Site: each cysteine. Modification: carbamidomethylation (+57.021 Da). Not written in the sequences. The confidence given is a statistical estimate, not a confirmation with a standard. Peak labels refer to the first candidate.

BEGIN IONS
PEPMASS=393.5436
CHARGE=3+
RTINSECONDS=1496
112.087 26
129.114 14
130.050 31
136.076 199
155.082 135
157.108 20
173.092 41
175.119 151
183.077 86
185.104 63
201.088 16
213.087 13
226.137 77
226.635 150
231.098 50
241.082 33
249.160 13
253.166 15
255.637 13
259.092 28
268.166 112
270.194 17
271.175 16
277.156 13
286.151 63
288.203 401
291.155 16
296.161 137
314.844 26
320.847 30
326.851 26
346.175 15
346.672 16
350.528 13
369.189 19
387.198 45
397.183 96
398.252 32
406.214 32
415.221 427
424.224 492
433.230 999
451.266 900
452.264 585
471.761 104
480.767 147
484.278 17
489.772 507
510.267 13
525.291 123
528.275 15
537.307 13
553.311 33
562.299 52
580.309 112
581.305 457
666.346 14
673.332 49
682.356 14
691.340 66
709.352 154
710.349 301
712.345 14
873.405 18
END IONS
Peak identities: {"175.119": "y1", "288.203": "y2", "451.266": "y3", "226.137": "y3++", "580.309": "y4", "709.352": "y5", "433.230": "y6++", "489.772": "y7++", "326.851": "y7+++", "525.291": "y8++", "350.528": "y8+++", "201.088": "b2", "157.108": "y1-H2O", "270.194": "y2-H2O", "271.175": "y2-NH3", "562.299": "y4-H2O", "691.340": "y5-H2O", "346.175": "y5-H2O++", "424.224": "y6-H2O++", "480.767": "y7-H2O++", "183.077": "b2-H2O", "296.161": "b3-H2O", "452.264": "b4-H2O", "226.635": "b4-H2O++", "581.305": "b5-H2O", "291.155": "b5-H2O++", "710.349": "b6-H2O", "873.405": "b7-H2O", "173.092": "a2", "231.098": "internal-EE-CO", "241.082": "internal-EE-H2O", "249.160": "internal-YL-CO", "259.092": "internal-EE", "277.156": "internal-YL", "286.151": "internal-RE", "528.275": "internal-LREE", "112.087": "immonium R-NH3", "129.114": "immonium R", "136.076": "immonium Y"}
Proposed sequence: EALREEYLR
ID confidence: very high, 99%
Also possible: none
Modifications: none
Elemental formula: C51H83N15O17
Theoretical neutral mass: 1177.6091 Da
Mass error: -0.1 ppm
Residues whose order the peaks leave open: none

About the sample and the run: Fragmentation: HCD. The sample consists of synthetic peptides.